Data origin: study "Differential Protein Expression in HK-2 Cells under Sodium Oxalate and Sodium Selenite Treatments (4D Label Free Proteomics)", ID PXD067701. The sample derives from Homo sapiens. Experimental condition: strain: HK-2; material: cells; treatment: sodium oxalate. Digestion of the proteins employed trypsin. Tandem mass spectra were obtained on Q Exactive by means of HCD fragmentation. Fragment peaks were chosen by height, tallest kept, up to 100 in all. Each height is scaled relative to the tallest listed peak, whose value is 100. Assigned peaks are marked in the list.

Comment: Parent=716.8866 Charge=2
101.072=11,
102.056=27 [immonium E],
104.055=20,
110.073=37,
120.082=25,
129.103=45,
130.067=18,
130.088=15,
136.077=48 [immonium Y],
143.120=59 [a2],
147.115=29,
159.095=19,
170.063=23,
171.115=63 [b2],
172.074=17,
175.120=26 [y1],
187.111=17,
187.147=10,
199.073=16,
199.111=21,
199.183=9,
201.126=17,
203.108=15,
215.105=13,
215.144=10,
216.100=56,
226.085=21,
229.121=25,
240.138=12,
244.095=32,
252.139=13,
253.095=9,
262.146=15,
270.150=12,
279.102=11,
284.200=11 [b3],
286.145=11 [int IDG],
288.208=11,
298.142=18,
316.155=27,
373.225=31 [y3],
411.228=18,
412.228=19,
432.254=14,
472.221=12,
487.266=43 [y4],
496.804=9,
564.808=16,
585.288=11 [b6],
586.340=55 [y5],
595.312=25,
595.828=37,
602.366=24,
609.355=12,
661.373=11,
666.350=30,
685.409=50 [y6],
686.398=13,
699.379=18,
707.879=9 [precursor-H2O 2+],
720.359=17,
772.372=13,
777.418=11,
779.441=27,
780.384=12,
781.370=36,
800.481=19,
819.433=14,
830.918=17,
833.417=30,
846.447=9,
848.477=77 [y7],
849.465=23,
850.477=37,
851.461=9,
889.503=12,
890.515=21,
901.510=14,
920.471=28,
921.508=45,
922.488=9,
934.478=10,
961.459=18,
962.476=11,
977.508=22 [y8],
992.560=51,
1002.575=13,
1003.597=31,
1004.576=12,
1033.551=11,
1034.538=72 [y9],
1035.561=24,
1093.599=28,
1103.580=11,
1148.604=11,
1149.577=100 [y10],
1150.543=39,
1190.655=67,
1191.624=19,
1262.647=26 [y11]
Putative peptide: GIIDGEYVVNPTR
Assignment confidence: very high, 99%
Other contenders: nothing close
PTMs: none; Chemical formula: C63H101N17O21; Theoretical neutral mass: 1431.7358 Da; Explained intensity: 31%; Bonds covered: 10 of 12; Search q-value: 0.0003; Source protein: Polyribonucleotide nucleotidyltransferase 1, mitochondrial (PNPT1, Q8TCS8); Neutral mass: 1431.759 Da; Specificity: one end was not made by the enzyme; Order not shown by the fragments: G1-I2, P11-T12